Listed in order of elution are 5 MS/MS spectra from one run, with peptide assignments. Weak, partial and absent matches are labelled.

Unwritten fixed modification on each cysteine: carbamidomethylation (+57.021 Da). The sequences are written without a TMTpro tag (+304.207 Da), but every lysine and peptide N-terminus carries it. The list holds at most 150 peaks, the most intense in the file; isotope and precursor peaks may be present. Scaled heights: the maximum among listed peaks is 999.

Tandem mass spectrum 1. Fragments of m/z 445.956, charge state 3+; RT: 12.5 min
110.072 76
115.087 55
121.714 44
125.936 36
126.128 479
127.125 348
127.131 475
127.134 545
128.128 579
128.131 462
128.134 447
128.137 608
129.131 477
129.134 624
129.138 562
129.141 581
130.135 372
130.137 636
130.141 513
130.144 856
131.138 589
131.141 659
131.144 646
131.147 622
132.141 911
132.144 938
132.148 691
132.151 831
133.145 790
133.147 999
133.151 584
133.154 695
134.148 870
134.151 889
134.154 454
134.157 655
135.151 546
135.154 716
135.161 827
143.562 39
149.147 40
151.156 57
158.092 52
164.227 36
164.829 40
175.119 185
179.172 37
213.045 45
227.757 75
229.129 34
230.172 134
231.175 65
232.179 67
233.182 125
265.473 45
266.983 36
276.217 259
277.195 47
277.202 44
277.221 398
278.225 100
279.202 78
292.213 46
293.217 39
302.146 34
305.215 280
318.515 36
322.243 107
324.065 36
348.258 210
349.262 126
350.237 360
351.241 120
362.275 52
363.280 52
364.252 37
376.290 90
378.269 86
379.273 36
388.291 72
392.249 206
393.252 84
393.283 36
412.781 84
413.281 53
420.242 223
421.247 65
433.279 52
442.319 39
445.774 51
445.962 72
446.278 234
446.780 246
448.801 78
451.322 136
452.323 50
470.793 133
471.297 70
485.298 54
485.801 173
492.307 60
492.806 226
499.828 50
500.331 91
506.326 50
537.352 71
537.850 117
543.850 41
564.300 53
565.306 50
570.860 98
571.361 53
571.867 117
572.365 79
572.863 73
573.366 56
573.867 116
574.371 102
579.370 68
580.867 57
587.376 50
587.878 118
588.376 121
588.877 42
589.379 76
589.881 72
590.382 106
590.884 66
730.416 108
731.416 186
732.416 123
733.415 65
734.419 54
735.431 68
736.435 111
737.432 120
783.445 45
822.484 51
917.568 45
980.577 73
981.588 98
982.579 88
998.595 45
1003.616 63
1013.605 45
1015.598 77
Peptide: unidentified

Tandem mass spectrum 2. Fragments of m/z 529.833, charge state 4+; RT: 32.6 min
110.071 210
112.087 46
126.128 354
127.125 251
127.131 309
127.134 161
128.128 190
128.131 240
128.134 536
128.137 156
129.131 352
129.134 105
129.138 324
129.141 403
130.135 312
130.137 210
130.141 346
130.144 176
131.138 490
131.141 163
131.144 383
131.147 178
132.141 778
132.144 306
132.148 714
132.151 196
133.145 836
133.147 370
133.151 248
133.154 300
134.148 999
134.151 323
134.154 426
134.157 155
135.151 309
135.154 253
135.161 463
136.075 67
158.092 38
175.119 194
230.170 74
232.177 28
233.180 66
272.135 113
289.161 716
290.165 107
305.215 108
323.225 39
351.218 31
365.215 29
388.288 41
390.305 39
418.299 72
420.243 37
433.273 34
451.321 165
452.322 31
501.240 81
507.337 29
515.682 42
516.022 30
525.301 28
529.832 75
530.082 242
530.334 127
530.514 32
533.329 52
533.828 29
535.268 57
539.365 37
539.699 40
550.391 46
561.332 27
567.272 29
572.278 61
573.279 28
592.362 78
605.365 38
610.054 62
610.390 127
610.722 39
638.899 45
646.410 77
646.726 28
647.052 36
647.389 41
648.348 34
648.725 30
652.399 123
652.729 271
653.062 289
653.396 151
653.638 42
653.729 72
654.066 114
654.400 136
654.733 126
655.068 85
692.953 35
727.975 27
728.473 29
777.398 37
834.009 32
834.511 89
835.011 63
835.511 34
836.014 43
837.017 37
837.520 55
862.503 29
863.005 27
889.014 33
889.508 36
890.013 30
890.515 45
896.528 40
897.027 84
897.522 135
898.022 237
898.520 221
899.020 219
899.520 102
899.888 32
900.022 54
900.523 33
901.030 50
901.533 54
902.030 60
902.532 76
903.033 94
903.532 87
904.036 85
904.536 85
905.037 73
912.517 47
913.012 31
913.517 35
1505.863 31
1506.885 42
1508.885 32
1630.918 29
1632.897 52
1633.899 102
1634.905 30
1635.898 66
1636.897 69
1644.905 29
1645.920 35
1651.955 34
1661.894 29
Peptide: IYKVKAPDNR (prob. 0.90)
Chemical formula: C78[13C]21H165N19[15N]6O24
Peaks accounted for:
112.087 imm(R-NH3)
126.128 tag reporter
127.125 tag reporter
127.131 tag reporter
127.134 tag reporter
128.128 tag reporter
128.131 tag reporter
128.134 tag reporter
128.137 tag reporter
129.131 tag reporter
129.134 tag reporter
129.138 tag reporter
129.141 tag reporter
130.135 tag reporter
130.137 tag reporter
130.141 tag reporter
130.144 tag reporter
131.138 tag reporter
131.141 tag reporter
131.144 tag reporter
131.147 tag reporter
132.141 tag reporter
132.144 tag reporter
132.148 tag reporter
132.151 tag reporter
133.145 tag reporter
133.147 tag reporter
133.151 tag reporter
133.154 tag reporter
134.148 tag reporter
134.151 tag reporter
134.154 tag reporter
134.157 tag reporter
135.151 tag reporter
135.154 tag reporter
135.161 tag reporter
136.075 imm(Y)
158.092 y1-NH3
175.119 y1
272.135 y2-NH3
289.161 y2
290.165 y2 13C
305.215 tag ion
390.305 a1
418.299 b1
501.240 y4
507.337 b3 2+
515.682 b5 3+
529.832 precursor 4+
539.365 b6 3+
539.699 b6 3+ 13C
572.278 y5
573.279 y5 13C
610.054 b8 3+
610.390 b8 3+ 13C
610.722 b8 3+ 13C2

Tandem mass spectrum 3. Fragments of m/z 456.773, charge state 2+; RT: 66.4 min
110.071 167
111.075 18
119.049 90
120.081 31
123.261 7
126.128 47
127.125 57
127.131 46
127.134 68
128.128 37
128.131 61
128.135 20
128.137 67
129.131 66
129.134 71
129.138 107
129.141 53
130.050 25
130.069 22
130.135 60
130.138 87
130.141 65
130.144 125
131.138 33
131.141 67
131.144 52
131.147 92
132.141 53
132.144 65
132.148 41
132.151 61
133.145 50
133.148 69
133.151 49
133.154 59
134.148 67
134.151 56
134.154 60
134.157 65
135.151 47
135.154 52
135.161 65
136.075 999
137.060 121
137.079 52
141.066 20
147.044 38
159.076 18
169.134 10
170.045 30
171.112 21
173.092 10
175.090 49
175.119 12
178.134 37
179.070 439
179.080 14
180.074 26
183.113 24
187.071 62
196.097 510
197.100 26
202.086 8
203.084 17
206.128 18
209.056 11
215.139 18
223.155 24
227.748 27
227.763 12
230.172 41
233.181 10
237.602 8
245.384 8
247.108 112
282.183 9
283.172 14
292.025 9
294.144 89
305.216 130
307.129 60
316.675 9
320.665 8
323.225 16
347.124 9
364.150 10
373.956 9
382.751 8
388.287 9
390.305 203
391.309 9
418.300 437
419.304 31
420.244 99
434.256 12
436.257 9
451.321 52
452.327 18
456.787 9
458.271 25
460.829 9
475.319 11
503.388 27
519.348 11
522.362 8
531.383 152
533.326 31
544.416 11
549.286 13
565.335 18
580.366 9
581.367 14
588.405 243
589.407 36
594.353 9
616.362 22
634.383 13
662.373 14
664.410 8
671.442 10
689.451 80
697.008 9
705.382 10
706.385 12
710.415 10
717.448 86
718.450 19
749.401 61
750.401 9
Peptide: no peptide assigned

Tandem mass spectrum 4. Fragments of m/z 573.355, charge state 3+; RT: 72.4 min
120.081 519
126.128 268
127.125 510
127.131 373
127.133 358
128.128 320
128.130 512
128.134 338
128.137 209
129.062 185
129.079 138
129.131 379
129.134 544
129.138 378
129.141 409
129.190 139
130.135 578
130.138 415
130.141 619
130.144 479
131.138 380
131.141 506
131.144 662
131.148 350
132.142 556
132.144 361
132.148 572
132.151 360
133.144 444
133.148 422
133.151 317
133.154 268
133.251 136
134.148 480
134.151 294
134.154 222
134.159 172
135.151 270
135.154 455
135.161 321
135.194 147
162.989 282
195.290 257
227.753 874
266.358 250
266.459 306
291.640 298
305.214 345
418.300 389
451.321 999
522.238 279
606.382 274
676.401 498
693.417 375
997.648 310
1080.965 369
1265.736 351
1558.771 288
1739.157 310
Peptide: unknown

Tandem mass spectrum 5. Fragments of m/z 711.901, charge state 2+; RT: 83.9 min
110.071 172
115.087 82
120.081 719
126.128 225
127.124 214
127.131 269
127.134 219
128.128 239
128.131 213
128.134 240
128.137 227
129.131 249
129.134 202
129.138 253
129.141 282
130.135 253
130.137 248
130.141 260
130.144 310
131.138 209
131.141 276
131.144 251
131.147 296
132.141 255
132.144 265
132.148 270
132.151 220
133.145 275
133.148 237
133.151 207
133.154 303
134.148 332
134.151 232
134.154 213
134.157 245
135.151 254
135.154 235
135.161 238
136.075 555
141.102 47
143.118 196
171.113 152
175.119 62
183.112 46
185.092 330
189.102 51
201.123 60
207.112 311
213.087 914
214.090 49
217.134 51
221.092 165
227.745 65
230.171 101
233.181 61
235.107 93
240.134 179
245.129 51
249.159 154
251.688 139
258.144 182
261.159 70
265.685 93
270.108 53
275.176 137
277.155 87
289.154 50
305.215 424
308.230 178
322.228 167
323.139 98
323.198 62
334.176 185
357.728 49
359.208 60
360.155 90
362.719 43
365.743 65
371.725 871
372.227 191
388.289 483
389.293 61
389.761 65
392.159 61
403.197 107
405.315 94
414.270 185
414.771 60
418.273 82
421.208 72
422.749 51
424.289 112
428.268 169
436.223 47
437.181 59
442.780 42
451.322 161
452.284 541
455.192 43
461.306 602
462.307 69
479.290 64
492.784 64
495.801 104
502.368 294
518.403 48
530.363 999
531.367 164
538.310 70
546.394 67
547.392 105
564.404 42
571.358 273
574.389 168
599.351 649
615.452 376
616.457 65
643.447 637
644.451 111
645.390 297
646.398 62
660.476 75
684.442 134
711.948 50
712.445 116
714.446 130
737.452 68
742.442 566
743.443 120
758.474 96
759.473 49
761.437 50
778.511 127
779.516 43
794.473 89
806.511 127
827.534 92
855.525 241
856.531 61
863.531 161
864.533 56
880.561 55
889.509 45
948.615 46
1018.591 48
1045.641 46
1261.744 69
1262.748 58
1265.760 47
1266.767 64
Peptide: no confident match

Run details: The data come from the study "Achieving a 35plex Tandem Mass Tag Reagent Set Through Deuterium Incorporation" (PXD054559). The biological material was derived from Homo sapiens. Experimental condition: material: cells. The proteins had been digested by trypsin. Fragmented by HCD.